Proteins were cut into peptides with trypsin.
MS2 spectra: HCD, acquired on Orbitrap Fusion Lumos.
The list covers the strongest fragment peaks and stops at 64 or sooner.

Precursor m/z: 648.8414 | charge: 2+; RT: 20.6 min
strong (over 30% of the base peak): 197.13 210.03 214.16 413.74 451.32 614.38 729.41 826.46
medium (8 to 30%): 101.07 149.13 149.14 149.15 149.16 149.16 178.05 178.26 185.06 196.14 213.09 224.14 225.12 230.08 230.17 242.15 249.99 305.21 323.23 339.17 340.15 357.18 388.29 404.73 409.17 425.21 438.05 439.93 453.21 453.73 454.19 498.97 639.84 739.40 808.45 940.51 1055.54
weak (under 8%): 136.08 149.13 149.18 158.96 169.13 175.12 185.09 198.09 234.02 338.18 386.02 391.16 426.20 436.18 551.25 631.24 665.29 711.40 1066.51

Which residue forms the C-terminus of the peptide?
It is lysine (K).

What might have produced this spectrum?
QIDNPDYK[TMTpro], almost certain, 99%

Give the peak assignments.
a1 at 101.07, imm. Y at 136.08, internal PD-CO at 185.09, internal PD at 213.09, a2 at 214.16, b2-H2O at 224.14, b2-NH3 at 225.12, internal DN at 230.08, b2 at 242.15, cleaved tag at 305.21, b3-H2O at 339.17, b3-NH3 at 340.15, b3 at 357.18, y4-H2O²⁺ at 404.73, y4²⁺ at 413.74, y1 at 451.32, b4-H2O at 453.21, b4-NH3 at 454.19, b5-NH3 at 551.25, y2 at 614.38, prec-H2O²⁺ at 639.84, b6-H2O at 665.29, y3-H2O at 711.40, y3 at 729.41, y4-H2O at 808.45, y4 at 826.46, y5 at 940.51, y6 at 1055.54

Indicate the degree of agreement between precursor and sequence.
Error in ppm: 0.0 (calculated m/z 648.8414).

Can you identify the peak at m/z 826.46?
The peak at m/z 826.46 belongs to y4, i.e. the last 4 residues (PDYK), charge 1+.